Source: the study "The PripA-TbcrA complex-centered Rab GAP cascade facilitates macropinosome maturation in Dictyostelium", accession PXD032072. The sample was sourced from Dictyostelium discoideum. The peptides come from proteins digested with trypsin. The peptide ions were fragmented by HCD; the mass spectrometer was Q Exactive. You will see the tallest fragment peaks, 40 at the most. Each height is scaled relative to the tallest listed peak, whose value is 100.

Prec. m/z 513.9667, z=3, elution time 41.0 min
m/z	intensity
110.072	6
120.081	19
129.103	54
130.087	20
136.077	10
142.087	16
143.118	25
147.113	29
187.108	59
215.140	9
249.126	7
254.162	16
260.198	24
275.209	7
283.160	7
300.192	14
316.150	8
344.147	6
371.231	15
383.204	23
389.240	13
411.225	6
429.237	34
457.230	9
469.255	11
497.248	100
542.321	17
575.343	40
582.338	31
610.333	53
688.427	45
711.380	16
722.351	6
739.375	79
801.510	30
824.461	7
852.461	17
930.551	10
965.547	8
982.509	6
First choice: RPENLEILK(+58.01)EIK
Estimated confidence: moderate
Neutral mass: 1538.878 Da
Identified fragments:
| m/z | ion |
|---|---|
| 129.103 | y1-H2O |
| 130.087 | y1-NH3 |
| 147.113 | y1 |
| 249.126 | b4^2+ |
| 254.162 | b2 |
| 260.198 | y2 |
| 300.192 | internal LK(+58.01) |
| 316.150 | internal K(+58.01)E |
| 371.231 | y3-H2O |
| 383.204 | b3 |
| 389.240 | y3 |
| 411.225 | internal LK(+58.01)E-H2O |
| 429.237 | internal LK(+58.01)E |
| 469.255 | a4 |
| 497.248 | b4 |
| 542.321 | internal EILK(+58.01) |
| 575.343 | y4 |
| 582.338 | a5 |
| 610.333 | b5 |
| 688.427 | y5 |
| 711.380 | a6 |
| 722.351 | b6-NH3 |
| 739.375 | b6 |
| 801.510 | y6 |
| 824.461 | a7 |
| 852.461 | b7 |
| 930.551 | y7 |
| 965.547 | b8 |